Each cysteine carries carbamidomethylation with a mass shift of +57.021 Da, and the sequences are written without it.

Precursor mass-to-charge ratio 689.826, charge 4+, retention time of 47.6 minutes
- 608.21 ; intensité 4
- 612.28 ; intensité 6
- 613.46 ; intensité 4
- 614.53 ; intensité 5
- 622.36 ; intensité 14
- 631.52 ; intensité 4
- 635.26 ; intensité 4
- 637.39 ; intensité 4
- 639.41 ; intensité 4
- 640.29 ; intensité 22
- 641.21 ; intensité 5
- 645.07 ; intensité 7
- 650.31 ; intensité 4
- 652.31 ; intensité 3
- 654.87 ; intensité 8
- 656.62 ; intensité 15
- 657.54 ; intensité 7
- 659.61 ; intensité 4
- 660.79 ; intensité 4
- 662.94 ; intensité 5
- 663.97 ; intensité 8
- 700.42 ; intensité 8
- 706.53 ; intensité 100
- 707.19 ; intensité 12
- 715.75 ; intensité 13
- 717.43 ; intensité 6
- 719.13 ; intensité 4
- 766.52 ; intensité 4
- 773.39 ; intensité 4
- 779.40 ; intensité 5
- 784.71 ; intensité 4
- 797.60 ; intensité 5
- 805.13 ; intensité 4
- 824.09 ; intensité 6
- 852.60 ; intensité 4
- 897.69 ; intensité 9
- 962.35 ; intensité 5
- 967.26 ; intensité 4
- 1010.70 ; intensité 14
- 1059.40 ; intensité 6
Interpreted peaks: 766.52 (y14++); 897.69 (y16++ +FD); 1010.70 (y18++ +PE); 706.53 (y19+++ +P); 640.29 (b6); 656.62 (b12++); 622.36 (b6-H2O); 641.21 (b6 isotope)
Best candidate: [Formyl]-AHSSTQPPEFDSGVETFSVHTDKPK (0.30)

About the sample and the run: Species listed for the study: Mus musculus and Rattus norvegicus. The sample: material: brain membrane fraction; treatment: affinity purification with anti-RTN4R; method: Orbitrap Elite, CID top10. The digestion used trypsin. MS2 resolution: low (0.5 m/z tolerance).